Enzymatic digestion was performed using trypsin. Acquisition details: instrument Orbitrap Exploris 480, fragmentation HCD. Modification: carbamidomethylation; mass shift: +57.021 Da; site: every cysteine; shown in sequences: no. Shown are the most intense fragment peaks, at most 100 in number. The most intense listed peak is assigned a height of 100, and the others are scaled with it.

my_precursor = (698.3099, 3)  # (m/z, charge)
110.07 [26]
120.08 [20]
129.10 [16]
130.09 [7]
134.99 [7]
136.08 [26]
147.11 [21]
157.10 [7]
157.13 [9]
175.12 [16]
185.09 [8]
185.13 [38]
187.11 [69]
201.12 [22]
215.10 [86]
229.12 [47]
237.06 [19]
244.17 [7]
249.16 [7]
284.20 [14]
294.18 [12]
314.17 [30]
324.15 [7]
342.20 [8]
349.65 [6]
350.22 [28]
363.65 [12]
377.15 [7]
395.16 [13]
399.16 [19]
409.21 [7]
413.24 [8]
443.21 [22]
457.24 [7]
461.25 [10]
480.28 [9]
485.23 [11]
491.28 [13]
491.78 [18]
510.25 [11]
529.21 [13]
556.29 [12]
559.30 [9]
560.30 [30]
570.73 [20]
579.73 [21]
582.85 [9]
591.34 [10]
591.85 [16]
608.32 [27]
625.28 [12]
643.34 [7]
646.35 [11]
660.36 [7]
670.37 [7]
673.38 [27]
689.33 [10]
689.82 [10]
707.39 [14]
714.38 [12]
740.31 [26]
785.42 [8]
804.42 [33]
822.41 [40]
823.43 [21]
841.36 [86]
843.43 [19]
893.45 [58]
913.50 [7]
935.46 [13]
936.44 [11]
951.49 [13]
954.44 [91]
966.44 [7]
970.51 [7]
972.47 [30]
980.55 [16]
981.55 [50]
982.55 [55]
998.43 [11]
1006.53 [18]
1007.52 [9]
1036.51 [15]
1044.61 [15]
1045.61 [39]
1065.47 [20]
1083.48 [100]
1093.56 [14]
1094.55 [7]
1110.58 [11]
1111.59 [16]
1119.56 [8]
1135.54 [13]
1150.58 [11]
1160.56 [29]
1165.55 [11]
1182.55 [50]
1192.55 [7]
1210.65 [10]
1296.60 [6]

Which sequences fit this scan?
PSQM[Oxidation]EHAMETMMLTFHR
Assignment confidence: 0.98
Other candidates: none in contention

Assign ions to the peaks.
imm. H at 110.07 | imm. F at 120.08 | a2 at 157.10 | y1 at 175.12 | b2 at 185.09 | b6^2 at 363.65 | b7^2 at 399.16 | b9^2 at 529.21 | y4 at 560.30 | b10-H2O^2 at 570.73 | b10^2 at 579.73 | y5 at 673.38 | y6 at 804.42 | y7 at 935.46 | y16-CH4SO^2 at 966.44 | y16^2 at 998.43 | y8 at 1036.51 | y9 at 1165.55 | y10 at 1296.60
Probable co-eluting peptide: DVVELTDDTFDK (2+, m/z 698.83): y1 at 147.11 | b2 at 215.10 | b3 at 314.17 | y3 at 409.21 | b4 at 443.21 | y4 at 510.25 | y5 at 625.28 | y6 at 740.31 | y7 at 841.36 | y8 at 954.44 | y9 at 1083.48 | y10 at 1182.55